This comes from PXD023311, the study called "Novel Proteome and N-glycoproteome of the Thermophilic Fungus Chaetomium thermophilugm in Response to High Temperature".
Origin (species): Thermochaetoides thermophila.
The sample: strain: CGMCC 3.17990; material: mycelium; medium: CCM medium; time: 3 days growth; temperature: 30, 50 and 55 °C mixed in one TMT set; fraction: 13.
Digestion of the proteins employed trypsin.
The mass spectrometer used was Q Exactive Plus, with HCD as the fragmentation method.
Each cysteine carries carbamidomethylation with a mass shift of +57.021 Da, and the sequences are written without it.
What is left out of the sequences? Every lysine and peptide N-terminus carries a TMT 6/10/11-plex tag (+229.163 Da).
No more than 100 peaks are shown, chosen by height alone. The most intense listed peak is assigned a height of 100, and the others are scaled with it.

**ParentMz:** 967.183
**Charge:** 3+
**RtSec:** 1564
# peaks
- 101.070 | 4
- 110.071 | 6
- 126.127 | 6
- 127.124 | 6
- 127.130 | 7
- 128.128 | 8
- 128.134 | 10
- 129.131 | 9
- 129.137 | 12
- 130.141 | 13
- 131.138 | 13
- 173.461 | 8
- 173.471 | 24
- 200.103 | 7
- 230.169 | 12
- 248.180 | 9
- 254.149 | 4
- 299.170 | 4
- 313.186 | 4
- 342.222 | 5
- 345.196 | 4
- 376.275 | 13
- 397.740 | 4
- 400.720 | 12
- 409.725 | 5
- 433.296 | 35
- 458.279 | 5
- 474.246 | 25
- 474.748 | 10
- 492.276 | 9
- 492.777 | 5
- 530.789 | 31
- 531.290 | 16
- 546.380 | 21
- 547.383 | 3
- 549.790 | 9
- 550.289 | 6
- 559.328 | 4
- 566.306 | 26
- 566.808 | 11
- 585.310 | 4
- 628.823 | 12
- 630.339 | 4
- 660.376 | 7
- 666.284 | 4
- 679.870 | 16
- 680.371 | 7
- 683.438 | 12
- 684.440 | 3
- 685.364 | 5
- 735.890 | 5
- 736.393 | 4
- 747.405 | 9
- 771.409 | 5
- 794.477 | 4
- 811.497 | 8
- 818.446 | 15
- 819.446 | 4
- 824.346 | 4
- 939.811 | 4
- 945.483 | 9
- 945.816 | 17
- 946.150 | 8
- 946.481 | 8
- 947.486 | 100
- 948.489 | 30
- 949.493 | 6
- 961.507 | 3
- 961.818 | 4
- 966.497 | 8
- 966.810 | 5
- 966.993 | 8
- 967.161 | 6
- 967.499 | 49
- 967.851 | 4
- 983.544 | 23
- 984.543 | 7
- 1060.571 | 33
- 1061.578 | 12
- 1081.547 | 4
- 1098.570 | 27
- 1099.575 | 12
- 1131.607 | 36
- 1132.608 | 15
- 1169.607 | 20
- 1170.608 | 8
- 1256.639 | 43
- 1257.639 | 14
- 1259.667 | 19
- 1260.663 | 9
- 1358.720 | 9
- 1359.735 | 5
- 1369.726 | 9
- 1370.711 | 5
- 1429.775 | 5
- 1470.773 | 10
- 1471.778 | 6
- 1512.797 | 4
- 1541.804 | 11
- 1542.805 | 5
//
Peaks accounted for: 376.275 y1 +K; 433.296 y2 +G; 546.380 y3 +I; 683.438 y4 +H; 342.222 y4++; 811.497 y5 +Q; 983.544 y7 +GD; 492.276 y7++; 1098.570 y8 +N(deam); 549.790 y8++; 1169.607 y9 +A; 585.310 y9++; 1256.639 y10 +S; 628.823 y10++; 1369.726 y11 +I; 685.364 y11++; 1470.773 y12 +T; 735.890 y12++; 1541.804 y13 +A; 771.409 y13++; 345.196 b1 +D; 458.279 b2 +I; 559.328 b3 +T; 660.376 b4 +T; 747.405 b5 +S; 818.446 b6 +A; 947.486 b7 +E; 1060.571 b8 +I; 1131.607 b9 +A; 1259.667 b10 +Q; 1429.775 b12 +VA; 794.477 y5-NH3; 397.740 y5-NH3++; 1081.547 y8-NH3; 1512.797 b13-H2O; 200.103 internal-AQ; 299.170 internal-AQV; 313.186 internal-IAQ; 101.070 immonium Q; 110.071 immonium H; 230.169 tag ion; 126.127 reporter ion; 127.124 reporter ion; 127.130 reporter ion; 128.128 reporter ion; 128.134 reporter ion; 129.131 reporter ion; 129.137 reporter ion; 130.141 reporter ion; 131.138 reporter ion; 492.777 y7++ isotope; 547.383 y3 isotope; 550.289 y8++ isotope; 684.440 y4 isotope; 736.393 y12++ isotope; 819.446 b6 isotope; 948.489 b7 isotope; 949.493 b7 2nd isotope; 984.543 y7 isotope; 1061.578 b8 isotope; 1099.575 y8 isotope; 1132.608 b9 isotope; 1170.608 y9 isotope; 1257.639 y10 isotope; 1260.663 b10 isotope; 1471.778 y12 isotope; 1542.805 y13 isotope
Putative peptide: DITTSAEIAQVATISAN(deam)GDQHIGK
Conf.: very high
PTMs: deamidation on N17 | Calculated monoisotopic mass: 2898.5340 Da | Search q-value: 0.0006 | Species: Chaetomium thermophilum | Observed mass: 2898.527 Da | Stretches of unproven order: G18-D19